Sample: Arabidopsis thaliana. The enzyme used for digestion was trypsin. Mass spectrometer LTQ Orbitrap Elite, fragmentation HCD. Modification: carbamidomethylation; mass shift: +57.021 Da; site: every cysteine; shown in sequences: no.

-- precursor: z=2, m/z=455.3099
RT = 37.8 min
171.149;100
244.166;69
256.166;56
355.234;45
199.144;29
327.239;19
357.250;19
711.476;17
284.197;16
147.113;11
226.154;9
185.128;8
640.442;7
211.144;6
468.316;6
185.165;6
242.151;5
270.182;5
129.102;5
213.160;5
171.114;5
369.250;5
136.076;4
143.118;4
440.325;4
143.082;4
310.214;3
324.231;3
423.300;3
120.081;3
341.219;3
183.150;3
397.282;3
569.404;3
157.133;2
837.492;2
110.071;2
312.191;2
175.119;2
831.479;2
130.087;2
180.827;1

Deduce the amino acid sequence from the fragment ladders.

Given a precursor m/z of 455.3099 and a charge of 2+, the neutral mass equals 908.605 Da.

y ladder from the C-terminus, baseline water + proton = 19.018:
y1 147.113: +128.095 = K
y2 244.166: +97.053 = P
y3 357.250: +113.084 = L/I
y5 569.404: +212.154 = a gap that may be L/I + V (this step gives no order)
y6 640.442: +71.038 = A
y7 711.476: +71.034 = A
Remaining mass between the last y ion and MH+: 198.14 = possibly V + V

b ions: N-terminus first, starting mass one proton (1.007):
b2 199.144: +198.137 = possibly V + V
b3 270.182: +71.038 = A
b4 341.219: +71.037 = A

What the steps support is <198.137>AA<212.154>LPK; they leave the rest open. L is written for L/I.

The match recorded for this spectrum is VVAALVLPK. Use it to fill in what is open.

VV accounts for the 198.137 gap (calc. 198.137).
LV accounts for the 212.154 gap (calc. 212.152).
The whole peptide comes to 908.606 Da, against 908.605 measured.

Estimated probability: 99%
Fragment matches:
* 171.149 = a2
* 244.166 = y2
* 256.166 = internal AAL
* 355.234 = internal VAAL
* 199.144 = b2
* 357.250 = y3
* 711.476 = y7
* 284.197 = internal ALV
* 147.113 = y1
* 226.154 = y2-H2O
* 185.128 = internal AL
* 640.442 = y6
* 211.144 = internal LP
* 185.165 = internal LV-CO
* 242.151 = internal VAA
* 270.182 = b3
* 129.102 = y1-H2O
* 213.160 = internal LV
* 171.114 = internal VA
* 143.118 = internal VA-CO
* 143.082 = internal AA
* 310.214 = internal VLP
* 423.300 = internal LVLP
* 341.219 = b4
* 183.150 = internal LP-CO
* 397.282 = internal ALVL
* 569.404 = y5
* 157.133 = internal AL-CO
* 130.087 = y1-NH3